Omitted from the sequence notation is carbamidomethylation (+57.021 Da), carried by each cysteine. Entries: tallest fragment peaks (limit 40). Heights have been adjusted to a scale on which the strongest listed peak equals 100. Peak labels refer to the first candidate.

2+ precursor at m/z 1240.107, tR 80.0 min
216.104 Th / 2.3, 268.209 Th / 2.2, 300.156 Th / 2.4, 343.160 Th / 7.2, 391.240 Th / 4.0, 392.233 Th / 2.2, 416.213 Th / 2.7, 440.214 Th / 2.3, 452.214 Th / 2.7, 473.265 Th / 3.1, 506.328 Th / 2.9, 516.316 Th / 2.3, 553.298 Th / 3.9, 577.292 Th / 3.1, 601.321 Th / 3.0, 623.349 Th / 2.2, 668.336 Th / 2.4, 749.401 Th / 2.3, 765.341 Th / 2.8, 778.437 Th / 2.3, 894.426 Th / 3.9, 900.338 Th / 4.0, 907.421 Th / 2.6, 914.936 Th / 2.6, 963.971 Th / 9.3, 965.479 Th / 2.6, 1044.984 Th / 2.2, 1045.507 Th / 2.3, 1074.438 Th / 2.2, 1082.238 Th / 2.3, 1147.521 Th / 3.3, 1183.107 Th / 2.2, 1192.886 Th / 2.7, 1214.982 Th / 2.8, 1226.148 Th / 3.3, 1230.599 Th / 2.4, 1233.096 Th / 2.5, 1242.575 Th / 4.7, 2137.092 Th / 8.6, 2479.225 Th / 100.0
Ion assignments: y3 = 391.240, y17++ = 963.971, y19 = 2137.092, b3 = 343.160, b4 = 440.214, b5 = 553.298, b17++ = 914.936, y6-NH3 = 749.401, precursor = 2479.225
Putative IDs:
1) [Formyl]-SINPLGGFVHYGEVTNDFLMLK [0.25]
2) [Formyl]-SINPLGGFVHYGEVTNDFIMLK [0.10]
The sequence fits with Ile and with Leu.
Observed mass: 2478.199 Da

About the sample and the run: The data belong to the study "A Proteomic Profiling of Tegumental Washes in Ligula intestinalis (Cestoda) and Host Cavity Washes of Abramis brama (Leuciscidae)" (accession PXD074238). Conditions of this sample: extract: PBS wash with protease inhibitors. The proteins had been digested by trypsin. Note that the instrument was timsTOF Pro.